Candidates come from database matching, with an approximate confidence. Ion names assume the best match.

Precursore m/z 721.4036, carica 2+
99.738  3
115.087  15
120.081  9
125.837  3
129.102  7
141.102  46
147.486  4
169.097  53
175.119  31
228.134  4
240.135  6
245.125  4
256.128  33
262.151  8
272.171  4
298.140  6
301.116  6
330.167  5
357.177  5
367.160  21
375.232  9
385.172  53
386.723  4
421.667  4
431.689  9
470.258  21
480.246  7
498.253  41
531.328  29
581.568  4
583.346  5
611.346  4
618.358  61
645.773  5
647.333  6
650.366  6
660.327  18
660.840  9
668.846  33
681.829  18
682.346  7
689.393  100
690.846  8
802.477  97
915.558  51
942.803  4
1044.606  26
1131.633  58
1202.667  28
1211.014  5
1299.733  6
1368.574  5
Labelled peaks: 689.393 is y7; 802.477 is y8; 618.358 is y6; 1131.633 is y11; 169.097 is internal-PA; 385.172 is internal-PASE; 915.558 is y9; 141.102 is internal-PA-CO; 498.253 is internal-PASEL; 256.128 is internal-PAS; 175.119 is y1; 531.328 is y5; 1202.667 is y12; 1044.606 is y10; 115.087 is a1; 375.232 is y3; 262.151 is y2; 650.366 is y13 2+; 1299.733 is y13; 240.135 is b2; 330.167 is internal-SEL; 245.125 is y2-NH3
Possible sequences:
1. [Carbamyl]-VPASELLASGVLSR | 0.99
PTMs: carbamylation on the N-terminus
Theoretical neutral mass: 1440.7936 Da
Cleavages seen: 12 of 13
Protein's organism: Homo sapiens
Observed mass: 1440.793 Da
Residues whose order the peaks leave open: G10-V11

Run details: Biological source: Homo sapiens. Dissociation method: HCD.